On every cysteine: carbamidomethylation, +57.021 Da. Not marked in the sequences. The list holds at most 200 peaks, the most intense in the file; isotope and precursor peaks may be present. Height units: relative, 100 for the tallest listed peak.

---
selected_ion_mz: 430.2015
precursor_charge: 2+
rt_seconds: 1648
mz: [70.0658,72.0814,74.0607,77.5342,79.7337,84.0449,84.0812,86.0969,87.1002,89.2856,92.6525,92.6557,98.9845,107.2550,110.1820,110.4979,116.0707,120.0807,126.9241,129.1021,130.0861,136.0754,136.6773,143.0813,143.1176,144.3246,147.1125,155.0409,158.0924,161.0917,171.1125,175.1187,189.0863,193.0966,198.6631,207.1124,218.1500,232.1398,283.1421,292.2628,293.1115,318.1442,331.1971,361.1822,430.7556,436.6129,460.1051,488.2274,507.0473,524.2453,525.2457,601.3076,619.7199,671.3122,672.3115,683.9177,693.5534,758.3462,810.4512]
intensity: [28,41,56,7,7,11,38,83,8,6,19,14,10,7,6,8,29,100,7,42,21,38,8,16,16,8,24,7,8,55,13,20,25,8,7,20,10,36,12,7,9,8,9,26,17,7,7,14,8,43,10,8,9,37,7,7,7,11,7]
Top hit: TSFYEGR - 99%
Explained intensity: 44%
Source protein: Zgc:136872 (LOC115565930, A0A671WMB8)
Species: Sparus aurata
Neutral mass: 858.388 Da
Stretches of unproven order: none
Labelled peaks: 74.0607 [a1], 84.0449 [imm E-18], 120.0807 [imm F], 136.0754 [imm Y], 158.0924 [y1-17], 161.0917 [a2], 175.1187 [y1], 189.0863 [b2], 232.1398 [y2], 293.1115 [int YE], 318.1442 [b3-18], 361.1822 [y3], 524.2453 [y4], 525.2457 [y4 13C], 671.3122 [y5], 672.3115 [y5 13C], 758.3462 [y6]

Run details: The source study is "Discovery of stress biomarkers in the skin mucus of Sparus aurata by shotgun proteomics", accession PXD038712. The sample analysed here came from Sparus aurata. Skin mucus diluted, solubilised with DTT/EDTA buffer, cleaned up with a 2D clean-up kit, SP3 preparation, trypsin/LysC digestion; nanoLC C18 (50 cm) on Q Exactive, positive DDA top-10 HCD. Sample details: material: skin mucus; treatment: hypoxia. Protease for the digest: trypsin. The instrument in this experiment was Q Exactive.